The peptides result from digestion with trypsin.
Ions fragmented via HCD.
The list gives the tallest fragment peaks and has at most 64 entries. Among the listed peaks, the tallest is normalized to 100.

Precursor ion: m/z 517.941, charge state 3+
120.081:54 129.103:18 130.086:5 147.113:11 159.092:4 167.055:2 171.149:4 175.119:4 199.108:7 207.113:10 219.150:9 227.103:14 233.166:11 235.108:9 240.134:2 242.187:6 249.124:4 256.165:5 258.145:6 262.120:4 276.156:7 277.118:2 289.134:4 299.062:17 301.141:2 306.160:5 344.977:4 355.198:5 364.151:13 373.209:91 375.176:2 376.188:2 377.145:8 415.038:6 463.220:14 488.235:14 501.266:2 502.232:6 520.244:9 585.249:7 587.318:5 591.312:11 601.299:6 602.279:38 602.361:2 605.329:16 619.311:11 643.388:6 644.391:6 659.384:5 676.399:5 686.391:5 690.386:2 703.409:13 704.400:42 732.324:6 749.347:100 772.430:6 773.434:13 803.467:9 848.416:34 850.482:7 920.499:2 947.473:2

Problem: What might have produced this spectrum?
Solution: IKSFEVVFNDPEK
Confidence: 0.99

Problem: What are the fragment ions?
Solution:
Imm-F: 120.08
y1-H2O: 129.10
y1-NH3: 130.09
y1: 147.11
int PE-CO: 199.11
int SF-CO: 207.11
int PE: 227.10
int SF: 235.11
b2: 242.19
int FE-CO: 249.12
y2-H2O: 258.15
int FN: 262.12
y2: 276.16
int FE: 277.12
y3-H2O: 355.20
int SFE: 364.15
y3: 373.21
y6++: 375.18
int FEV: 376.19
int FND: 377.15
int SFEV: 463.22
y4: 488.24
y5-NH3: 585.25
b5-H2O: 587.32
y5: 602.28
b5: 605.33
a6: 676.40
b6-H2O: 686.39
b6: 704.40
y6-NH3: 732.32
y6: 749.35
b7: 803.47
y7: 848.42

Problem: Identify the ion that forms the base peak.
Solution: Assignment for m/z 749.347: y6, i.e. the last 6 residues (FNDPEK), charge 1+.

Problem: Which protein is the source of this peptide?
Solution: Thioredoxin-interacting protein (TXNIP, Q9H3M7), residues 7 to 19.

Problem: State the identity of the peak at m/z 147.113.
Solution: m/z 147.113 is labelled y1, which refers to the last residue (K), charge 1+.

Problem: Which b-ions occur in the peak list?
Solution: b2, b5, b6 and b7.